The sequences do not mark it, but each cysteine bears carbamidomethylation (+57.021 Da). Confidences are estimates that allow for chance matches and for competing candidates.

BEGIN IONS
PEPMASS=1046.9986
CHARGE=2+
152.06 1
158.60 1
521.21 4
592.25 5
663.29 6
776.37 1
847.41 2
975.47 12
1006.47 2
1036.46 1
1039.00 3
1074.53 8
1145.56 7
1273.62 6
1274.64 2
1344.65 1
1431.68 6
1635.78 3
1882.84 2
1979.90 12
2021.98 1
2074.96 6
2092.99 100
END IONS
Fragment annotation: y(4) 521.21 | y(5) 592.25 | y(6) 663.29 | y(7) 776.37 | y(8) 847.41 | y(9) 975.47 | y(10) 1074.53 | y(11) 1145.56 | y(12) 1273.62 | y(13) 1344.65 | y(14) 1431.68 | y(16) 1635.78 | y(18) 1882.84 | y(19) 1979.90 | prec 2092.99
Leading candidate: LPSCGFSAQAVQALAACGER 99%
Molecular formula: C87H141N27O29S2
Error: -0.2 ppm
Intensity explained: 91%
Backbone bonds with an ion: 14 of 19
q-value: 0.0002
From protein: Glutaredoxin 4 (grxD, P0AC71)
Position in protein: 27-46
Taxon: Escherichia coli
Order not fixed by the main ion series: S3-C4, G5-F6, C17-R20

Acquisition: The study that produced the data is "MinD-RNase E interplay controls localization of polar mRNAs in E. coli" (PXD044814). The sample derives from Escherichia coli. Conditions of this sample: strain: chi1488 (minicell-producing); material: minicells (cell poles); extract: anti-GFP pull-down of MS2-GFP-bound RNA, on-bead tryptic digest. Enzymatic digestion was performed using trypsin. Measured on Q Exactive Plus. Charge deconvolution was applied to those fragments whose charge was readable.